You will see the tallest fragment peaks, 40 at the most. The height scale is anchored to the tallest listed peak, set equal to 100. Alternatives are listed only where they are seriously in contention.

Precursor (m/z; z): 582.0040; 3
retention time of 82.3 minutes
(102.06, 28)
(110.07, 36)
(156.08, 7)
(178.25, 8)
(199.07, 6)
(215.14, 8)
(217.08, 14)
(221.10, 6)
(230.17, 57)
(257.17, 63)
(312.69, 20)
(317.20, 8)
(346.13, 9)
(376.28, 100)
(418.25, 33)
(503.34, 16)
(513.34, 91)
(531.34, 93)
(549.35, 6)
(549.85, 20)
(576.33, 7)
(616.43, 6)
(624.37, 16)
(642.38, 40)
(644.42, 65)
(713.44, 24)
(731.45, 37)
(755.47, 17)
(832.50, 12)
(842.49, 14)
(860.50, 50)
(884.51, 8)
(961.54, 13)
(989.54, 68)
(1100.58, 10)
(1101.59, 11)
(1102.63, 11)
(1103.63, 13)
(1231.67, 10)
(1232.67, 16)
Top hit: (tmt)-STLISEELEHK(tmt)
How sure: near certain, 99%
Modified residues: a TMT 6/10/11-plex tag on the N-terminus and a TMT 6/10/11-plex tag on K11; Molecular formula: C71[13C]8H132N16[15N]2O25; Monoisotopic mass: 1742.9820 Da; Precursor error: +4.7 ppm; Intensity explained: 94%; Bond coverage: 10 of 10; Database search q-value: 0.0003; Species: Desulfitobacterium hafniense; Neutral mass: 1742.990 Da; Stretches of unproven order: none
Annotation: immonium E = 102.06 | immonium H = 110.07 | SE-H2O internal = 199.07 | TL internal = 215.14 | SE internal = 217.08 | whole tag = 230.17 | y2²⁺ = 257.17 | y3-H2O²⁺ = 312.69 | b1 = 317.20 | SEE internal = 346.13 | y1 = 376.28 | b2 = 418.25 | a3 = 503.34 | y2 = 513.34 | b3 = 531.34 | p-NH3³⁺ = 576.33 | a4 = 616.43 | y3-H2O = 624.37 | y3 = 642.38 | b4 = 644.42 | b5-H2O = 713.44 | b5 = 731.45 | y4 = 755.47 | a6 = 832.50 | b6-H2O = 842.49 | b6 = 860.50 | y5 = 884.51 | a7 = 961.54 | b7 = 989.54 | y7 = 1100.58 | y7 isotope = 1101.59 | b8 = 1102.63 | b8 isotope = 1103.63 | b9 = 1231.67

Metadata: This one is from Desulfitobacterium hafniense DCB-2. The sample: strain: DCB-2; material: cells; extract: OFF-Gel peptide fraction; fraction: 03. The digest was prepared with trypsin. Recorded with HCD fragmentation (instrument: Orbitrap Fusion Lumos).